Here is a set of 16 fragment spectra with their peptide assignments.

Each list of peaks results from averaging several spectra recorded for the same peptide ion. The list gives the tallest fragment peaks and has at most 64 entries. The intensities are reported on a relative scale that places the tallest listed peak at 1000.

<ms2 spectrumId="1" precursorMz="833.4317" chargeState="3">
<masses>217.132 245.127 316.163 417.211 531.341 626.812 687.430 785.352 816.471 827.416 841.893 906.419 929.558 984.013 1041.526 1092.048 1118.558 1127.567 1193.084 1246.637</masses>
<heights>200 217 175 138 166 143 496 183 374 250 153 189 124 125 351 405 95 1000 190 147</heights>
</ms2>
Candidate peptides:
1) IMATN(+0.98)GVVHQTVSDDLEGVSAILK	0.90
Assignments:
a2: 217.132
b2: 245.127
b3: 316.163
b4: 417.211
y5: 531.341
b12(2+): 626.812
y7: 687.430
b15(2+): 785.352
y8: 816.471
p-18(3+): 827.416
b16(2+): 841.893
b17(2+): 906.419
y9: 929.558
y19(2+): 984.013
y20(2+): 1041.526
y21(2+): 1092.048
y22-18(2+): 1118.558
y22(2+): 1127.567
y23(2+): 1193.084
y12: 1246.637

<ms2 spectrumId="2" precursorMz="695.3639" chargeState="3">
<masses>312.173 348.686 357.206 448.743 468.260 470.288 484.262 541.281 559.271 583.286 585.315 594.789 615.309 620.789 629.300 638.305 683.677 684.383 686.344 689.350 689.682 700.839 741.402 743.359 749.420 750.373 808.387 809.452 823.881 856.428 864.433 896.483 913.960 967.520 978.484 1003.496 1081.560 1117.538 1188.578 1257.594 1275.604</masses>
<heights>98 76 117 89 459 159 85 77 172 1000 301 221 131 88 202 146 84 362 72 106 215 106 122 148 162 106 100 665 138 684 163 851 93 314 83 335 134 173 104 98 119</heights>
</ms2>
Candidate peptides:
1) KEVLDVGDFNASLLDGVHR	0.99
Assignments:
y2: 312.173
y6(2+): 348.686
b3: 357.206
y8(2+): 448.743
y4: 468.260
b4: 470.288
y9(2+): 484.262
y10(2+): 541.281
b10(2+): 559.271
y5: 583.286
b5: 585.315
b11(2+): 594.789
b12-18(2+): 629.300
b12(2+): 638.305
b6: 684.383
p-18(3+): 689.350
p-17(3+): 689.682
y13(2+): 700.839
b7: 741.402
y14(2+): 750.373
y7: 809.452
b8: 856.428
y16(2+): 864.433
y8: 896.483
y17(2+): 913.960
y9: 967.520
y18(2+): 978.484
b9: 1003.496
y10: 1081.560
b10: 1117.538
b11: 1188.578
b12-18: 1257.594
b12: 1275.604

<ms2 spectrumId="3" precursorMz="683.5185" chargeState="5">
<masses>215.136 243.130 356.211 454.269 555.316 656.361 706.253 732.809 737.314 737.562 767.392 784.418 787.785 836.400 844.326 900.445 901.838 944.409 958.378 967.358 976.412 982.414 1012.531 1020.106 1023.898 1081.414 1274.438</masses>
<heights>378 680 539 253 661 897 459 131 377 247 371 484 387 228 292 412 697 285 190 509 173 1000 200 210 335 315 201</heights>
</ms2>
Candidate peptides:
1) LELIN(+0.98)GGMC(+57.02)MHDEAAVHYIDMIDQTTLGHK	0.90
Assignments:
a2: 215.136
b2: 243.130
b3: 356.211
y4: 454.269
y5: 555.316
y6: 656.361
y7-17: 767.392
y7: 784.418
y14(2+): 836.400
y26(3+): 982.414
y9: 1012.531
y27(3+): 1020.106

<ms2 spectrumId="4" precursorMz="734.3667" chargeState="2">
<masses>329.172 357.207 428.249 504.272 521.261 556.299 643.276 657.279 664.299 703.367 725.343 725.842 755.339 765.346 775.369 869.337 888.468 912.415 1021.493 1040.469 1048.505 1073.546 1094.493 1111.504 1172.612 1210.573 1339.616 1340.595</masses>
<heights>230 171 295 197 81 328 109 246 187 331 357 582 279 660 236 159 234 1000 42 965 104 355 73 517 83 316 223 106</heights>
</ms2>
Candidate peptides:
1) KEVAQFTC(+57.02)LSER	0.99
Assignments:
b3: 357.207
b4: 428.249
y4: 504.272
b5: 556.299
y5: 664.299
b6: 703.367
p-17(2+): 725.842
y6: 765.346
y7: 912.415
y8: 1040.469
y9: 1111.504
y10: 1210.573
y11: 1339.616

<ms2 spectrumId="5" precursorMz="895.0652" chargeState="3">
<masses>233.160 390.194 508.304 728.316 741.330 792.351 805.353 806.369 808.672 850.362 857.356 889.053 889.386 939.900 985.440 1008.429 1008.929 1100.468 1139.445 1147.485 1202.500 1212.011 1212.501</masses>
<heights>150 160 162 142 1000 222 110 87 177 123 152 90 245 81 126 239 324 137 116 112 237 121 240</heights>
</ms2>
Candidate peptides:
1) LFEFMHEMHPGVQDMAC(+57.02)DTFLK	0.90
Assignments:
a2: 233.160
b3: 390.194
y4: 508.304
b12(2+): 728.316
y13(2+): 741.330
b13(2+): 792.351
b6: 805.353
b6 13C: 806.369
y21(3+): 857.356
p-18(3+): 889.053
p-17(3+): 889.386
y16(2+): 939.900
y8: 985.440
y17(2+): 1008.429
y17(2+) 13C: 1008.929
y9: 1100.468
y19(2+): 1147.485
b9: 1202.500
y20(2+): 1212.011
b20(2+): 1212.501

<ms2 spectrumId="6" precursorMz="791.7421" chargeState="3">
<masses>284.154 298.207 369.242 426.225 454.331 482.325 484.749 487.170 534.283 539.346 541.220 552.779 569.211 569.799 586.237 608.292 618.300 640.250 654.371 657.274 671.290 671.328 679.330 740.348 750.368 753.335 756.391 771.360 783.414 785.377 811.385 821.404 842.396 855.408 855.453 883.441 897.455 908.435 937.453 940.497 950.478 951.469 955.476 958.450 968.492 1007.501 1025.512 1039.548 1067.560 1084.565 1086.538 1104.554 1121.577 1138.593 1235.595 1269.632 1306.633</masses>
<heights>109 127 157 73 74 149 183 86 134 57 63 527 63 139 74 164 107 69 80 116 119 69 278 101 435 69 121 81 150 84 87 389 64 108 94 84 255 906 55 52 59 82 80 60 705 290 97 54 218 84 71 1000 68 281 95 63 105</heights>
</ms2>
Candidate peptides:
1) LALALGDENAVAMPVSAAANEAFK	0.99
Assignments:
internal PVS: 284.154
b3: 298.207
b4: 369.242
internal PVSAA: 426.225
a5: 454.331
b5: 482.325
b6: 539.346
y11(2+): 552.779
y5: 608.292
y12(2+): 618.300
b7: 654.371
y6: 679.330
y7: 750.368
b8: 783.414
y8: 821.404
b9: 897.455
y9: 908.435
a10: 940.497
b10-18: 950.478
b10-17: 951.469
b10: 968.492
y10: 1007.501
b11: 1067.560
y11-18: 1086.538
y11: 1104.554
b12-17: 1121.577
b12: 1138.593
y12: 1235.595
b13: 1269.632
y13: 1306.633

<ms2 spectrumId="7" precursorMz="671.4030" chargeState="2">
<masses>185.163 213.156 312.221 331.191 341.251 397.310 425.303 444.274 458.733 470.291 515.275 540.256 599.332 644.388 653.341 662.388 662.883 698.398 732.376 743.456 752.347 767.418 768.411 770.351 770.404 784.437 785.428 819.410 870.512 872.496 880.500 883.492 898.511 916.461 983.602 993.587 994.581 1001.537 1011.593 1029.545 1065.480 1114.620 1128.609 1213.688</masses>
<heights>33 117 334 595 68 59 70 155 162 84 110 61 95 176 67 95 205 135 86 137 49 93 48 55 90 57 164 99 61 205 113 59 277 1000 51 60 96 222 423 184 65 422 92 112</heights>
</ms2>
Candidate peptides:
1) KVLEEVSILPSK	0.99
Assignments:
internal VL-28: 185.163
internal VL: 213.156
y3: 331.191
b3: 341.251
y4: 444.274
b4: 470.291
b5: 599.332
y6: 644.388
p-18(2+): 662.388
p-17(2+): 662.883
b6: 698.398
y7: 743.456
b7-18: 767.418
b7-18 13C: 768.411
b7: 785.428
a8: 870.512
y8: 872.496
b8-18: 880.500
b8: 898.511
a9: 983.602
b9-18: 993.587
y9: 1001.537
b9: 1011.593
y10: 1114.620
y11: 1213.688

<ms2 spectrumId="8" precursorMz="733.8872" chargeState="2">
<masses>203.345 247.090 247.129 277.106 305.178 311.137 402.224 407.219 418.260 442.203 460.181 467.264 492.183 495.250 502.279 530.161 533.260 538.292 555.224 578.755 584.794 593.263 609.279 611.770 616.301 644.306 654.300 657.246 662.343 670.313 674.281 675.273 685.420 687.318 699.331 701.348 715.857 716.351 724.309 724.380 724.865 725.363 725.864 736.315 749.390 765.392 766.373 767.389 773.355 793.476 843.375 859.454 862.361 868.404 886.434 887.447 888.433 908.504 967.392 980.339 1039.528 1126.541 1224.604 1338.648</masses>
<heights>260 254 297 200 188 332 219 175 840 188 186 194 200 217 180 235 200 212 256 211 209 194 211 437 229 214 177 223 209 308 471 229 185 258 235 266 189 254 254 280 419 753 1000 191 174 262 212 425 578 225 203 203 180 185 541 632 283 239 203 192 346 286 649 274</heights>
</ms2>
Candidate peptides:
1) KNANMDVLYLSAK	0.99
Assignments:
y3: 305.178
y4: 418.260
internal NMDV: 460.181
b11-18(2+): 616.301
b6-17: 657.246
b6: 674.281
b6 13C: 675.273
p-18(2+): 724.865
p-17(2+): 725.363
p-17(2+) 13C: 725.864
b7: 773.355
y7: 793.476
b8-18: 868.404
b8: 886.434
y8: 908.504
y9: 1039.528
y11: 1224.604
y12: 1338.648

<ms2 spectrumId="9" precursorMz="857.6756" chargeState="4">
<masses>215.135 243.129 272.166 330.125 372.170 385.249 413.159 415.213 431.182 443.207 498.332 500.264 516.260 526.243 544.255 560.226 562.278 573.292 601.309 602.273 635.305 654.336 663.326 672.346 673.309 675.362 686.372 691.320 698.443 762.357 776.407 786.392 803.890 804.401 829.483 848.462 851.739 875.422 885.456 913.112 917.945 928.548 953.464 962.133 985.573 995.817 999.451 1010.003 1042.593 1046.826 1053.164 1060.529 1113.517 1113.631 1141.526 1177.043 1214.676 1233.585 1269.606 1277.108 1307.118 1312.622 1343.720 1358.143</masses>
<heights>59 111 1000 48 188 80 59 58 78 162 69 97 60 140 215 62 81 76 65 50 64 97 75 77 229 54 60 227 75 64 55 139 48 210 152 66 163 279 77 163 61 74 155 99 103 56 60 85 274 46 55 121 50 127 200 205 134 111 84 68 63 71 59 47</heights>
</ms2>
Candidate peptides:
1) LEEATFLAGDNFTIADLSHLPYADHLVSDPR	0.99
Assignments:
a2: 215.135
b2: 243.129
y2: 272.166
internal EEA: 330.125
b3: 372.170
a4: 415.213
b4: 443.207
a5: 516.260
b5-18: 526.243
b5: 544.255
y5: 573.292
y11(2+): 635.305
a6: 663.326
b6-18: 673.309
y6: 686.372
b6: 691.320
a7: 776.407
b7-18: 786.392
y14(2+): 803.890
b7: 804.401
y23(3+): 851.739
y25(3+): 913.112
y16(2+): 917.945
y17(2+): 953.464
y26(3+): 962.133
y27(3+): 995.817
y18(2+): 1010.003
y19(2+): 1060.529
y11: 1269.606
y23(2+): 1277.108
y24(2+): 1312.622

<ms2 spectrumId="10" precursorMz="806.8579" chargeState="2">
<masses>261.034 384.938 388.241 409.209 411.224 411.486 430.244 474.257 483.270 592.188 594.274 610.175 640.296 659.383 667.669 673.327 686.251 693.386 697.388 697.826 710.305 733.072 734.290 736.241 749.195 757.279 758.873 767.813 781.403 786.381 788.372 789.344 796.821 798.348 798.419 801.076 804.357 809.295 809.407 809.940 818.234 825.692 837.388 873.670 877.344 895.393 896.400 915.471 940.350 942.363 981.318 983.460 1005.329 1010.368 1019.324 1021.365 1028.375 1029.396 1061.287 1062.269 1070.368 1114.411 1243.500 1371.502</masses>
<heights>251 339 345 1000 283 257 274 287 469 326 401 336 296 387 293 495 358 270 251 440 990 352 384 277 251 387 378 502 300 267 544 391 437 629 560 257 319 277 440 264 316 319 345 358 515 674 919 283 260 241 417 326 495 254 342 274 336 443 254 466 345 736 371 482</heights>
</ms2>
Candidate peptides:
1) KIEQSSDDEGDFSR	0.90
Assignments:
y3: 409.209
b6: 673.327
y12(2+): 686.251
y6: 710.305
y13-17(2+): 734.290
b7: 788.372
p-17(2+): 798.348
y8: 940.350
y9-17: 1010.368
y10: 1114.411
y12: 1371.502

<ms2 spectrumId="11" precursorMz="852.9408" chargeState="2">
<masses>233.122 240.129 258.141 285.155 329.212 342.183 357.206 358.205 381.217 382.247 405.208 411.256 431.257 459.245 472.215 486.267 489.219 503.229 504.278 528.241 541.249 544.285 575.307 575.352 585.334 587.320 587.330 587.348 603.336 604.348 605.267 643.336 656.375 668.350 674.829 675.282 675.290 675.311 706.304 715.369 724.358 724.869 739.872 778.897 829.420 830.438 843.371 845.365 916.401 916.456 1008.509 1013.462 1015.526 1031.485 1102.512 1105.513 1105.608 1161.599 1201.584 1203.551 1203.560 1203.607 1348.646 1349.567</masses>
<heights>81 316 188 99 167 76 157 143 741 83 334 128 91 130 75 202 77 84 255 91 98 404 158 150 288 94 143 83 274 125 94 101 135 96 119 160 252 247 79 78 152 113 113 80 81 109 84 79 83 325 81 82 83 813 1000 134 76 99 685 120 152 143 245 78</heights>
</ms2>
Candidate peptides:
1) GTVVFVAN(+0.98)SWVYPHK	0.99
Assignments:
b3-18: 240.129
b3: 258.141
a4: 329.212
b4: 357.206
y3: 381.217
b5-18: 486.267
b5: 504.278
y4: 544.285
a6: 575.352
b6-18: 585.334
b6: 603.336
b6 13C: 604.348
y5: 643.336
b7-18: 656.375
y11(2+): 674.829
y12-18(2+): 715.369
y12(2+): 724.358
y12(2+) 13C: 724.869
y6: 829.420
y7: 916.456
y8-18: 1013.462
y8: 1031.485
y9: 1102.512
b11: 1161.599
y10: 1201.584
y11: 1348.646

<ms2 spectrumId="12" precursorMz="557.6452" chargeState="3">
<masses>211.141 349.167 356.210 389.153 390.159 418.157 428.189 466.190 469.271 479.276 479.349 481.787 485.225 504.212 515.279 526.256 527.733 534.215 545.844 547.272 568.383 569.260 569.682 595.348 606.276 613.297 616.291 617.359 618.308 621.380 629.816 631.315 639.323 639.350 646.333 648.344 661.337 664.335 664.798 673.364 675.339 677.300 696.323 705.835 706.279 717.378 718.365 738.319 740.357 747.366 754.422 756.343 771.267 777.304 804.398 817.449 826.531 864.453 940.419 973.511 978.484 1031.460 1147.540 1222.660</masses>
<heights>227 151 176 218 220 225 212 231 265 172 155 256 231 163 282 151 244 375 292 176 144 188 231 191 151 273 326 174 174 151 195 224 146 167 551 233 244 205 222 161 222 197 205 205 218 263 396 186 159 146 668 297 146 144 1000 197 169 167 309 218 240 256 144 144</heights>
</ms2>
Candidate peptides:
1) ILAILDDLSAEELGAK	0.90
Assignments:
b6-18: 621.380
y6: 646.333
y7: 717.378
b7: 754.422
y8: 804.398
y11: 1147.540

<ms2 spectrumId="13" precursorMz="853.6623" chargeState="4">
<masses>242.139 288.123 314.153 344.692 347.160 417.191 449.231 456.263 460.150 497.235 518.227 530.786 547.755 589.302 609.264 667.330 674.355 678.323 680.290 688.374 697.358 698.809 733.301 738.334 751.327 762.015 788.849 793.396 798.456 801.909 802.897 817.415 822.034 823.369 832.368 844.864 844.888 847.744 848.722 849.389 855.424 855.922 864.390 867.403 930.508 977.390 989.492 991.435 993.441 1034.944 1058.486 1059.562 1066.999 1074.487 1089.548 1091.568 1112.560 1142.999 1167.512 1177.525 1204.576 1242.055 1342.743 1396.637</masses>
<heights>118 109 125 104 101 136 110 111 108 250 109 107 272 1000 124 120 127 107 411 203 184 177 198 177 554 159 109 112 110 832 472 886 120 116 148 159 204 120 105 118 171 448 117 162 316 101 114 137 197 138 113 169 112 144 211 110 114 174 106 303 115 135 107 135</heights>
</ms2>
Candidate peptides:
1) HNDELAALETWDNGKPYEQAAQIEVPM(+15.99)VAR	0.90
Assignments:
y6(2+): 344.692
b9(2+): 497.235
internal PYEQ: 518.227
b10(2+): 547.755
y5: 589.302
b5: 609.264
b6: 680.290
y6: 688.374
b7-18: 733.301
b7: 751.327
y14-18(2+): 801.909
y7: 817.415
p-17(4+): 849.389
b8: 864.390
y8: 930.508
b9: 993.441
y10-17: 1112.560
b21(2+): 1177.525

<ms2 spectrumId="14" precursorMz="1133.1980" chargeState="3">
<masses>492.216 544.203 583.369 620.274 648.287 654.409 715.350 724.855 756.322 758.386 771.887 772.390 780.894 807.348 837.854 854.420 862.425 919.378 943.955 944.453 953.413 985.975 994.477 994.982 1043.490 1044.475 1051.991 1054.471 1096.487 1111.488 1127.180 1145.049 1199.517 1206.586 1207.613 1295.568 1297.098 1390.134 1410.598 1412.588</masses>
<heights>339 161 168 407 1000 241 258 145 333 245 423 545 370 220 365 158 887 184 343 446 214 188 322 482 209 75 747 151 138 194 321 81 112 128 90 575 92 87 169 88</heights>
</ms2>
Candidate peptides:
1) GVSLLIAGHDENGPSLYYTDPSGTFWQC(+57.02)NAK	0.90
Assignments:
y4: 492.216
b6: 583.369
y5: 620.274
y11(2+): 648.287
b7: 654.409
b15-18(2+): 715.350
y13(2+): 756.322
b16-18(2+): 771.887
b16-18(2+) 13C: 772.390
b16(2+): 780.894
y14(2+): 837.854
b17(2+): 862.425
y15(2+): 919.378
b18(2+): 943.955
b18(2+) 13C: 944.453
y7: 953.413
b19-17(2+): 985.975
b19(2+): 994.477
b19(2+) 13C: 994.982
b20(2+): 1051.991
y8: 1054.471
y19(2+): 1096.487
y9: 1111.488
p-18(3+): 1127.180
b12: 1206.586
y11: 1295.568
y12: 1410.598

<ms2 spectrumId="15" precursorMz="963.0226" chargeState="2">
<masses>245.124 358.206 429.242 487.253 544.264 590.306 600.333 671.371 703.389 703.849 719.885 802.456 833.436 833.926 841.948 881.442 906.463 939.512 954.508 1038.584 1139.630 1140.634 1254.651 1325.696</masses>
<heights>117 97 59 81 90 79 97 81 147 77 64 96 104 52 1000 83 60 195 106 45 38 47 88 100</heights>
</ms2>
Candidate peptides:
1) LEPFIADTVHVLNESIK	0.99
Assignments:
internal PF: 245.124
internal PFI: 358.206
internal PFIA: 429.242
b4: 487.253
internal PFIAD: 544.264
y5: 590.306
b5: 600.333
b6: 671.371
y6: 703.389
y13(2+): 719.885
y7: 802.456
y15(2+): 841.948
b16-17(2+): 881.442
y16(2+): 906.463
y8: 939.512
p-17(2+): 954.508
y9: 1038.584
y10: 1139.630
y10 13C: 1140.634
y11: 1254.651
y12: 1325.696

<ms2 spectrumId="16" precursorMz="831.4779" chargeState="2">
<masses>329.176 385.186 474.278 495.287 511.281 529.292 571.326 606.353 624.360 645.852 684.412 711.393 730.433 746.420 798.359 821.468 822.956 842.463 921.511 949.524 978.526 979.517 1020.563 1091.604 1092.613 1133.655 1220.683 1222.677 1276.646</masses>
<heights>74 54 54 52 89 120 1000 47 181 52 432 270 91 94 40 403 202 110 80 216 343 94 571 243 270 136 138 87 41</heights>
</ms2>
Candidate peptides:
1) IGASLSIAQHIPWLR	0.99
Assignments:
b4: 329.176
y3: 474.278
b6-18: 511.281
b6: 529.292
y4: 571.326
b7-18: 624.360
y5: 684.412
y13(2+): 746.420
y6: 821.468
p-17(2+): 822.956
y7: 949.524
b10: 978.526
b10 13C: 979.517
y8: 1020.563
b11: 1091.604
b11 13C: 1092.613
y9: 1133.655
y10: 1220.683

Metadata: This sample is of Zea mays origin. Fragmentation was carried out by CID.